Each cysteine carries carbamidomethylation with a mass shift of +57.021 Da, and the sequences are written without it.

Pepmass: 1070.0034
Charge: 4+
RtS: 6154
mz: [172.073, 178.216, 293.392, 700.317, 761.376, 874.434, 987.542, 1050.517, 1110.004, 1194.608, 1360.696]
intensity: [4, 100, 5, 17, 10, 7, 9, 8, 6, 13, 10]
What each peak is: 700.317: b6 | 761.376: y6 | 987.542: y8 | 1050.517: y17-NH3++ | 1194.608: y20++ | 1360.696: y11
Hits:
- QLAEEEPMDTDQGNSMLSAIQSEVAK(gg)NQMLIEEEVQK: 0.60

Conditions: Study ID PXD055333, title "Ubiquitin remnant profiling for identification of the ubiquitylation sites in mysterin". Organism: Homo sapiens. Sample details: strain: HEK293T; material: cells; genotype: mysterin ATPase mutant (K2426A/K2775A) overexpression; extract: K-ε-GG ubiquitin remnant peptide enrichment. The sample was digested using trypsin. Fragmentation by HCD; spectra measured on Orbitrap Fusion Lumos.